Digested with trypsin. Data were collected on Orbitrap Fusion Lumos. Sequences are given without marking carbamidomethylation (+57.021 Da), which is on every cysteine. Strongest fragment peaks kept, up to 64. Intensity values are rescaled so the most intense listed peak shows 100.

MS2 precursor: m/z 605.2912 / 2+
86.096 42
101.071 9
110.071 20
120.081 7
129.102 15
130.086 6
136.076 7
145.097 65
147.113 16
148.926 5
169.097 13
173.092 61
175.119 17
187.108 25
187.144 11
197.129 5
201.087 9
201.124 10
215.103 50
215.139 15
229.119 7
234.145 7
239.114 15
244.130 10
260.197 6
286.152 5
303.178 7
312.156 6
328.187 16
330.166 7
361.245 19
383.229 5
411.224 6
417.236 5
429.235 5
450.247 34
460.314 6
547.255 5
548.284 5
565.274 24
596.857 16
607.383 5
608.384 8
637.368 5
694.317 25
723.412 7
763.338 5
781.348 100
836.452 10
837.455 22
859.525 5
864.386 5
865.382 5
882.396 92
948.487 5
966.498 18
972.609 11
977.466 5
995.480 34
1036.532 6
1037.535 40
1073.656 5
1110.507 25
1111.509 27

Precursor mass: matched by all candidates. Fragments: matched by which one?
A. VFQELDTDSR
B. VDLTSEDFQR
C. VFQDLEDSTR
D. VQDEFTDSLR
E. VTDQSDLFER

Candidate B: VDLTSEDFQR. Ion matches (b and y): 2 for A, 12 for B, 2 for C, 2 for D and 3 for E.

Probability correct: 0.99
Peaks accounted for: 86.096 (immonium L/I), 101.071 (immonium Q), 120.081 (immonium F), 175.119 (y1), 187.108 (a2), 187.144 (internal-LT-CO), 197.129 (internal-LT-H2O), 201.124 (internal-DL-CO), 215.103 (b2), 215.139 (internal-LT), 229.119 (internal-DL), 286.152 (y2-NH3), 303.178 (y2), 312.156 (internal-DLT-H2O), 328.187 (b3), 330.166 (internal-DLT), 411.224 (b4-H2O), 429.235 (b4), 450.247 (y3), 565.274 (y4), 694.317 (y5), 763.338 (y6-H2O), 781.348 (y6), 864.386 (y7-H2O), 865.382 (y7-H2O iso1), 882.396 (y7), 977.466 (y8-H2O), 995.480 (y8), 1110.507 (y9), 1111.509 (y9 iso1)
Probable second peptide in the scan: TAAENDFVTLK, charge 2, m/z 604.81; its peaks: 147.113 (y1), 173.092 (b2), 244.130 (b3), 260.197 (y2), 361.245 (y3), 460.314 (y4), 607.383 (y5), 836.452 (y7), 1036.532 (y9)